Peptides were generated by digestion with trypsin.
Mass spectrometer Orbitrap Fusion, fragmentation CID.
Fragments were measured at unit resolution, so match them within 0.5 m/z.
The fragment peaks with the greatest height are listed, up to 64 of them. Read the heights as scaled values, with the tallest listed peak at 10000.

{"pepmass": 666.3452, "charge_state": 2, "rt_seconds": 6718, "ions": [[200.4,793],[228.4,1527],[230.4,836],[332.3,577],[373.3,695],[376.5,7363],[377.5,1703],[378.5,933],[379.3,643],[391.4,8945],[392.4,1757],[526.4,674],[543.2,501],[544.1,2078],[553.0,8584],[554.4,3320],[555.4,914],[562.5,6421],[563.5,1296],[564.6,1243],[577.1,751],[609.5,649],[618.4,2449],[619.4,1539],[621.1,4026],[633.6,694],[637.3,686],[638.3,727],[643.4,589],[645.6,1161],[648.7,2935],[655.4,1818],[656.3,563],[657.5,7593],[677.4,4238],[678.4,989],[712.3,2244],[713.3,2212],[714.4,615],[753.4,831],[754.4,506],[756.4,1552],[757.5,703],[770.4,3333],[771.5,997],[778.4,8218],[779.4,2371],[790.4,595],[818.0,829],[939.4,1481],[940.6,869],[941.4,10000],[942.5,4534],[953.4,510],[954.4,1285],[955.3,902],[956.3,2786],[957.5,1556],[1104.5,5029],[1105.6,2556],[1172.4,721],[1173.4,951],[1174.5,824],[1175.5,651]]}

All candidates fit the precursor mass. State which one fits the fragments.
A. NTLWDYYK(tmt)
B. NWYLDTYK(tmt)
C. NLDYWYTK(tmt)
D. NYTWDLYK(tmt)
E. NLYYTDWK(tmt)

The peptide is NLYYTDWK(tmt) (E). Count the b and y ions that match: 3 for A, 5 for B, 6 for C, 5 for D and 14 for E.

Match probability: 0.99
Peak identities: 228.4 is b2, 373.3 is b3-18, 376.5 is y1, 377.5 is y1 isotope, 391.4 is b3, 392.4 is b3 isotope, 526.4 is a4, 553.0 is y6^2, 554.4 is b4, 555.4 is b4 isotope, 562.5 is y2, 563.5 is y2 isotope, 609.5 is y7^2, 637.3 is b5-18, 638.3 is b5-17, 655.4 is b5, 656.3 is b5 isotope, 657.5 is precursor-18^2, 677.4 is y3, 678.4 is y3 isotope, 753.4 is b6-17, 754.4 is b6-17 isotope, 770.4 is b6, 771.5 is b6 isotope, 778.4 is y4, 779.4 is y4 isotope, 939.4 is b7-17, 941.4 is y5, 942.5 is y5 isotope, 956.3 is b7, 1104.5 is y6, 1105.6 is y6 isotope